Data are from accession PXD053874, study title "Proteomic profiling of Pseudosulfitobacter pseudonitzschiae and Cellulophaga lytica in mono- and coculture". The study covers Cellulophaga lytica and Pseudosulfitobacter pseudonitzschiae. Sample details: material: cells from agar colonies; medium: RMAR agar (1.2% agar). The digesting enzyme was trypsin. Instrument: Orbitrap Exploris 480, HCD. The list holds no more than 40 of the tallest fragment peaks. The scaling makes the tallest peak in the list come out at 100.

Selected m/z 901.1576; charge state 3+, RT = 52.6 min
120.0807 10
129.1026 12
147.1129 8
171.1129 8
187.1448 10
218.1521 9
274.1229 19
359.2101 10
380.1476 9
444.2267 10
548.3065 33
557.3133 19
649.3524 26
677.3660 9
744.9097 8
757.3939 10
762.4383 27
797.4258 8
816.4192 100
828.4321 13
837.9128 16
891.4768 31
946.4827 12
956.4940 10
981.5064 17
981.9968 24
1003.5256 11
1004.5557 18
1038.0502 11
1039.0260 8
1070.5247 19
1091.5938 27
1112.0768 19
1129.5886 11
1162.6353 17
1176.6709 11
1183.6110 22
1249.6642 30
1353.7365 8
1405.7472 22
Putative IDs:
* AMAIGLAEAGANIIGVSASLELTGSSVAK | 0.99
Formula: C116H201N31O40S
Explained intensity: 57%
Bonds covered: 20 of 28
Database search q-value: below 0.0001
Protein match: 2-deoxy-D-gluconate 3-dehydrogenase (Celly_0409, F0RIB8)
Protein's organism: Cellulophaga lytica
Precursor neutral mass: 2700.451 Da
Stretches of unproven order: A1-A3, I4-G5, A7-E8, G10-A11, G24-V27
Fragment matches:
548.3065 y6
891.4768 y9
1249.6642 y13
1091.5938 y11
762.4383 y8
649.3524 y7
1183.6110 b13
1405.7472 y15
274.1229 b3
557.3133 b6
1070.5247 b12
1004.5557 y10
1162.6353 y12
828.4321 b9
129.1026 y1-H2O
956.4940 b11
444.2267 b5
757.3939 b8
218.1521 y2
147.1129 y1
171.1129 int IG
1353.7365 b15